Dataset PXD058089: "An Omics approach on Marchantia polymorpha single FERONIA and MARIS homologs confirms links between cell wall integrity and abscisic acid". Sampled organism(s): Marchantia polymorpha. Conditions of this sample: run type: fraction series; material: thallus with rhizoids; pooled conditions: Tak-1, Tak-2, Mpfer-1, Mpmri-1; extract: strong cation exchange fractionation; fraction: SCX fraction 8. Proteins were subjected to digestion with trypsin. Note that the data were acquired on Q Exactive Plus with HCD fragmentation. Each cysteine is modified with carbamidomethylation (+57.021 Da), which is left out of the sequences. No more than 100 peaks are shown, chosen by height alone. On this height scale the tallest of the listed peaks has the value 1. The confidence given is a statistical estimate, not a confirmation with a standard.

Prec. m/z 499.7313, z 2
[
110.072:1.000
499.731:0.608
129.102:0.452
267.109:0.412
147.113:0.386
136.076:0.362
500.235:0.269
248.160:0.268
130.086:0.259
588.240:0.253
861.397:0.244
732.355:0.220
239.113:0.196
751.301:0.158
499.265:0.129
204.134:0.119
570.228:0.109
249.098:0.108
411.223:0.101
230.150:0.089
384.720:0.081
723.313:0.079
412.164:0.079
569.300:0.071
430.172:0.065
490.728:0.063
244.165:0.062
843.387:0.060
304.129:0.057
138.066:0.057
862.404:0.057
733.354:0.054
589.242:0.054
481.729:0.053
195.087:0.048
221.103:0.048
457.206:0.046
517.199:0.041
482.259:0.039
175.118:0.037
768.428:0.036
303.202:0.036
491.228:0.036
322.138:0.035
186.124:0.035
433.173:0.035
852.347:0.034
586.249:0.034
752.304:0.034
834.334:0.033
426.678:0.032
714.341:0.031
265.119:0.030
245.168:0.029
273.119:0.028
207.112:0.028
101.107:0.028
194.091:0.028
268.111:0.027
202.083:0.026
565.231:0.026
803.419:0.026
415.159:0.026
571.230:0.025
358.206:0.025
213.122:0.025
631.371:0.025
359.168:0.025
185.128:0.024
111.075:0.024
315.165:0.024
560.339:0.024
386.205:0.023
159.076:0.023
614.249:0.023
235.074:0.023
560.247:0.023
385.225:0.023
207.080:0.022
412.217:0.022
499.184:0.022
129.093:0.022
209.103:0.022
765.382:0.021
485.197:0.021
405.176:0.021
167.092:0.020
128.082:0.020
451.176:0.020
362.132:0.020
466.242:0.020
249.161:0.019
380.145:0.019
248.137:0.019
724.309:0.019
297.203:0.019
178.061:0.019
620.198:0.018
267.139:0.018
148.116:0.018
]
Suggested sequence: HEYSAYTK (99%)
PTMs: none
Formula: C45H63N11O15
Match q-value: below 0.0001
Species: Marchantia polymorpha
Observed mass: 997.448 Da
Order not fixed by the main ion series: none
Peak assignments: {"110.072": "Imm-H", "499.731": "p²⁺", "129.102": "y1-H2O", "267.109": "b2", "147.113": "y1", "136.076": "Imm-Y", "500.235": "p²⁺ 13C", "248.160": "y2", "130.086": "y1-NH3", "588.240": "b5", "861.397": "y7", "732.355": "y6", "239.113": "a2", "751.301": "b6", "570.228": "b5-H2O", "249.098": "b2-H2O", "411.223": "y3", "230.150": "y2-H2O", "723.313": "a6", "412.164": "b3-H2O", "430.172": "b3", "490.728": "p-H2O²⁺", "843.387": "y7-H2O", "304.129": "internal-YSA-H2O", "862.404": "y7 13C", "733.354": "y6 13C", "589.242": "b5 13C", "517.199": "b4", "482.259": "y4", "491.228": "p-H2O²⁺ 13C", "322.138": "internal-YSA", "852.347": "b7", "752.304": "b6 13C", "834.334": "b7-H2O", "426.678": "b7²⁺", "714.341": "y6-H2O", "265.119": "internal-YT", "101.107": "Imm-K", "268.111": "b2 13C", "571.230": "b5-H2O 13C", "111.075": "Imm-H 13C", "159.076": "internal-SA", "560.247": "a5", "362.132": "internal-EYS-H2O", "249.161": "y2 13C", "380.145": "internal-EYS", "148.116": "y1 13C"}